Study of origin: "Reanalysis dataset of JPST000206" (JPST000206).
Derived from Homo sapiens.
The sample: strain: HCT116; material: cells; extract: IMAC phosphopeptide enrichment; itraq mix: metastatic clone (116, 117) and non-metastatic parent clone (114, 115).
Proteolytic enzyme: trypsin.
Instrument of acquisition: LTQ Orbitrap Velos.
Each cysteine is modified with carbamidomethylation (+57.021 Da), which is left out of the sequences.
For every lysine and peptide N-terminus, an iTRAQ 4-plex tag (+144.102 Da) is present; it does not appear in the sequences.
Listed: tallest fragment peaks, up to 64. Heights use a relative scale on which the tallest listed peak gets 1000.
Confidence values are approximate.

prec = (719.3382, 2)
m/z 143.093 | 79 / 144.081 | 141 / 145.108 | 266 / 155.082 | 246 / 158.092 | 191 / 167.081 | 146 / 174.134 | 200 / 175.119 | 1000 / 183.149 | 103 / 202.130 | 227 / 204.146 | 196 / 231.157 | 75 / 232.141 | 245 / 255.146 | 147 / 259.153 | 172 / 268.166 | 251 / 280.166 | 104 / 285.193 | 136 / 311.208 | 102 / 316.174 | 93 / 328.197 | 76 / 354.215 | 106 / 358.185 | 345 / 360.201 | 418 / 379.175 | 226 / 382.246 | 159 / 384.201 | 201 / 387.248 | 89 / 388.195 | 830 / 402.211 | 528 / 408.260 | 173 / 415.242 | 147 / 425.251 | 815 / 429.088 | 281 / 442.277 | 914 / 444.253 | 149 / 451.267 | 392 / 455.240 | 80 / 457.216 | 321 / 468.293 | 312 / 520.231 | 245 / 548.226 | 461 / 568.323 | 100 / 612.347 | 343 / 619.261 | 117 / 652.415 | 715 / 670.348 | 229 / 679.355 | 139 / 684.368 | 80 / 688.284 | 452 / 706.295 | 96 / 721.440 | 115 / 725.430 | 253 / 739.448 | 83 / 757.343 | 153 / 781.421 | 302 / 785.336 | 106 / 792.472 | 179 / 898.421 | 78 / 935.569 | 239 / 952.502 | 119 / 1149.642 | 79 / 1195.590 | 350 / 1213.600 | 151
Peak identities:
- 175.119: y1 +R
- 442.277: y4 +PGL
- 652.415: y6 +PL
- 202.130: b1 +G
- 259.153: b2 +G
- 388.195: b3 +E
- 548.226: b4 +C
- 619.261: b5 +A
- 158.092: y1-NH3
- 328.197: y3-NH3
- 425.251: y4-NH3
- 721.440: y7-H3PO4
- 792.472: y8-H3PO4
- 952.502: y9-H3PO4
- 688.284: b6-H3PO4
- 785.336: b7-H3PO4
- 898.421: b8-H3PO4
- 174.134: a1
- 231.157: a2
- 360.201: a3
- 520.231: a4
- 670.348: prec-H3PO4 2+
- 155.082: internal PG
- 268.166: internal LPG
- 145.108: tag ion
Proposed peptides:
1. GGECAS(ph)PLPGLR	99%
PTMs: phosphorylation on S6
Calculated monoisotopic mass: 1436.6605 Da
Precursor mass error: +0.9 ppm
Explained intensity: 54%
From protein: Latent-transforming growth factor beta-binding protein 4 (LTBP4, Q8N2S1)
Taxon: Homo sapiens
Order taken from the database: P7-L8, P9-L11